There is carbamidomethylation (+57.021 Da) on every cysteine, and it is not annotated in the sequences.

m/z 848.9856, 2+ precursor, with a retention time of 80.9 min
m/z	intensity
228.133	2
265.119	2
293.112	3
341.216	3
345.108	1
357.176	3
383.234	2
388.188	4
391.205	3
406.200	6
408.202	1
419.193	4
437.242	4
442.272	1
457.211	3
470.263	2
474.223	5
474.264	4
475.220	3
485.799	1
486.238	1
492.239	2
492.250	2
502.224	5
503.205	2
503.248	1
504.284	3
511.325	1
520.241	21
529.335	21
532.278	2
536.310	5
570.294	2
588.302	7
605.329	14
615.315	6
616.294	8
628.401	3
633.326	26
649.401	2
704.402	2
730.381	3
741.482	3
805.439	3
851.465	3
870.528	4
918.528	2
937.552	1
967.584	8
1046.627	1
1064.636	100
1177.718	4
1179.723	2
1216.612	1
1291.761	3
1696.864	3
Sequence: EYLNLPPEIVPATLK
Match confidence: 99%
Also possible: none found
Chemical formula: C80H129N17O23 | Theoretical neutral mass: 1695.9447 Da | Mass error: +7.0 ppm | Intensity explained: 79% | Bond coverage: 9 of 14 | Precursor neutral mass: 1695.957 Da | Residues the ladder does not order: E1-Y2, P11-K15
Assigned peaks: 529.34: y5; 628.40: y6; 741.48: y7; 870.53: y8; 967.58: y9; 1064.64: y10; 1177.72: y11; 1291.76: y12; 293.11: b2; 406.20: b3; 520.24: b4; 633.33: b5; 730.38: b6; 511.33: y5-H2O; 1046.63: y10-H2O; 388.19: b3-H2O; 502.22: b4-H2O; 615.32: b5-H2O; 616.29: b5-NH3; 265.12: a2; 605.33: a5; 228.13: int(LN); 341.22: int(LNL); 437.24: int(LPPE); 504.28: int(YLNL); 536.31: int(PPEIV)

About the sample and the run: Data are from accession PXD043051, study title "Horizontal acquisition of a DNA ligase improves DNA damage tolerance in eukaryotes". The sample is from Adineta vaga. The sample: material: whole animal soluble protein extract. The proteins had been digested by trypsin. The measurements were made on timsTOF Pro.